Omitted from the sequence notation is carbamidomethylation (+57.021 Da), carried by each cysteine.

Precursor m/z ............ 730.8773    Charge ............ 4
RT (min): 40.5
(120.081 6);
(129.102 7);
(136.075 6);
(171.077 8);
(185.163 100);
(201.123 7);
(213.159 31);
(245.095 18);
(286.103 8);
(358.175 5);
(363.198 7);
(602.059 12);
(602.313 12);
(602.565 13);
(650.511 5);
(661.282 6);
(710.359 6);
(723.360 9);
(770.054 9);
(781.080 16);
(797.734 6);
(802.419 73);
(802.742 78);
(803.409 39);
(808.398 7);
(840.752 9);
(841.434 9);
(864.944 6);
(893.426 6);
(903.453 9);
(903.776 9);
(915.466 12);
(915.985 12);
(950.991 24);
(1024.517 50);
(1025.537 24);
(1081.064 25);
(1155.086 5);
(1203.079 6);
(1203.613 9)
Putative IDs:
1. VISTDPM(+15.99)IFATIRPNNIQASEKDTSR, fairly high
Modified residues: oxidation on M7; Calculated mass: 2919.4760 Da; Explained intensity: 57%; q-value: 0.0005; From protein: Electron transfer flavoprotein subunit alpha (etfA, P94551); Residues: 144-169; Neutral mass: 2919.480 Da; Order not fixed by the main ion series: V1-I2, S3-T4, R13-Q18, A19-D23, T24-R26
Assigned peaks:
(120.081 6) "F immonium";
(129.102 7) "?";
(136.075 6) "?";
(171.077 8) "?";
(185.163 100) "a2";
(201.123 7) "IS internal";
(213.159 31) "b2";
(245.095 18) "PM(+15.99) internal";
(286.103 8) "?";
(358.175 5) "PM(+15.99)I internal";
(363.198 7) "y3";
(602.059 12) "?";
(602.313 12) "?";
(602.565 13) "?";
(650.511 5) "?";
(661.282 6) "?";
(710.359 6) "?";
(723.360 9) "?";
(770.054 9) "y20+++";
(781.080 16) "?";
(797.734 6) "?";
(802.419 73) "y21+++";
(802.742 78) "?";
(803.409 39) "?";
(808.398 7) "y14++";
(840.752 9) "y22+++";
(841.434 9) "?";
(864.944 6) "y15++";
(893.426 6) "y8";
(903.453 9) "y24+++";
(903.776 9) "?";
(915.466 12) "y16++";
(915.985 12) "?";
(950.991 24) "y17++";
(1024.517 50) "y18++";
(1025.537 24) "?";
(1081.064 25) "y19++";
(1155.086 5) "?";
(1203.079 6) "?";
(1203.613 9) "?"

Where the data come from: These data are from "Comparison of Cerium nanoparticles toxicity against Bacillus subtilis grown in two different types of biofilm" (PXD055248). Organism(s): Bacillus subtilis. Experimental condition: strain: NCIB3610. The proteins were cleaved with trypsin. Data were collected on Q Exactive.